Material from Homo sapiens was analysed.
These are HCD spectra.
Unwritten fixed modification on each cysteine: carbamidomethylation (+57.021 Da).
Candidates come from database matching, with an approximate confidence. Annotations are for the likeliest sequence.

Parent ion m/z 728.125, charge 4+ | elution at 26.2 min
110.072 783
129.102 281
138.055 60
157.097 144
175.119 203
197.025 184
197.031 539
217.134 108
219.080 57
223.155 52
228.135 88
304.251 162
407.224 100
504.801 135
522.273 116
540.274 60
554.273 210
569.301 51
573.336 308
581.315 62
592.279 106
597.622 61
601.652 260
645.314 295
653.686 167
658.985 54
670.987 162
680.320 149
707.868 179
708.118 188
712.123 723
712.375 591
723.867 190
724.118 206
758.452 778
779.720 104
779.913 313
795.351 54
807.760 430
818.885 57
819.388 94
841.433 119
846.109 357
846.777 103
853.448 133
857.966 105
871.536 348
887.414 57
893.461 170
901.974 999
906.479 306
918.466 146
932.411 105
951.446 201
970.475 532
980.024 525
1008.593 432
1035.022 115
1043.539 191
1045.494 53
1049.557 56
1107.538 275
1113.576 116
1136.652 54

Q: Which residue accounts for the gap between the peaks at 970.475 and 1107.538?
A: A difference of 137.063 is observed; it matches histidine (H), residue mass 137.059.

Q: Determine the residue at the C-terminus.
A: Arginine (R)

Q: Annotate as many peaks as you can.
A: 175.119 -> y1 +R | 573.336 -> y5 | 758.452 -> y7 +GK | 871.536 -> y8 +I | 1008.593 -> y9 +H | 504.801 -> y9 2+ | 1136.652 -> y10 +Q | 779.913 -> y15 2+ | 853.448 -> y16 2+ +F | 569.301 -> y16 3+ | 901.974 -> y17 2+ +P | 601.652 -> y17 3+ | 1035.022 -> y19 2+ +EH | 918.466 -> y26 3+ | 645.314 -> b6 | 841.433 -> b8 +PV | 970.475 -> b9 +E | 1107.538 -> b10 +H | 554.273 -> b10 2+ | 818.885 -> b16 2+ | 887.414 -> b17 2+ +H | 951.446 -> b18 2+ +Q | 680.320 -> b19 3+ +H | 779.720 -> b22 3+ +IGK | 893.461 -> y17-NH3 2+ | 581.315 -> b6-CH4SO | 906.479 -> b9-CH4SO | 1043.539 -> b10-CH4SO | 712.123 -> precursor-CH4SO 4+ | 723.867 -> precursor-NH3 4+ | 129.102 -> internal GV-CO | 157.097 -> internal GV | 219.080 -> internal AM(ox) | 228.135 -> internal GVA | 110.072 -> imm H | 712.375 -> precursor-CH4SO 4+ 13C | 724.118 -> precursor-NH3 4+ 13C | 819.388 -> b16 2+ 13C

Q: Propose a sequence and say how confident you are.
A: RGVAM(ox)NPVEHPFGGGNHQHIGKPSTIR
Probability correct: 0.99
Could also be: none

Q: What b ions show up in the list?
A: b6, b8, b9, b10, b16, b17, b18, b19 and b22.